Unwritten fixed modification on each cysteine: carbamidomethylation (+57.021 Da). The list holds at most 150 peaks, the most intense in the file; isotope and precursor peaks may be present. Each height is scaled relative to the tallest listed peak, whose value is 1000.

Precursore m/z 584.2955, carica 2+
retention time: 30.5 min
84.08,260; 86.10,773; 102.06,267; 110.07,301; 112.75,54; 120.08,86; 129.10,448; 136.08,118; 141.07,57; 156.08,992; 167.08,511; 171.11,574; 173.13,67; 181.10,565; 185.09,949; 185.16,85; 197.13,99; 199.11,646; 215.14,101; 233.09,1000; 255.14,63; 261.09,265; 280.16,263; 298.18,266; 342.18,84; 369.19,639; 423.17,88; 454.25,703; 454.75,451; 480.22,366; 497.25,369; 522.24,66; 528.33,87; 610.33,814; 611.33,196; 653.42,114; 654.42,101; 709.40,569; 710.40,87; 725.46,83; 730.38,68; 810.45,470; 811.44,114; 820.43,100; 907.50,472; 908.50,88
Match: EMPTVIQGGVH
Confidence in the match: very strong, 99%
Formula: C50H82N14O16S
Bond coverage: 8 of 10
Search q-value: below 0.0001
Source protein: Phosphoribosylaminoimidazole-succinocarboxamide synthase 1 (purC1, Q9A5F9)
Taxon: Caulobacter vibrioides
Precursor neutral mass: 1166.576 Da
Residues the ladder does not order: E1-M2
Labelled peaks: [(233.09, "a2"), (156.08, "y1"), (610.33, "y6"), (86.10, "imm L/I"), (454.25, "y9^2+"), (199.11, "PT internal"), (369.19, "y4"), (171.11, "PT-CO internal"), (709.40, "y7"), (181.10, "PT-H2O internal"), (907.50, "y9"), (810.45, "y8"), (454.75, "y9^2+ 13C"), (497.25, "y5"), (480.22, "y5-NH3"), (110.07, "imm H"), (102.06, "a1"), (298.18, "PTV internal"), (261.09, "b2"), (280.16, "PTV-H2O internal"), (611.33, "y6 13C"), (908.50, "y9 13C"), (342.18, "QGGV internal"), (255.14, "y2")]

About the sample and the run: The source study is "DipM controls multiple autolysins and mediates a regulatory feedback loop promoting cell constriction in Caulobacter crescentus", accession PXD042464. The biological material was derived from Caulobacter vibrioides. The sample: strain: NA1000 derivative; material: cells; extract: anti-FLAG co-immunoprecipitation after formaldehyde crosslinking. Digest: trypsin. For these measurements the instrument was Q Exactive Plus and fragmentation was done by HCD.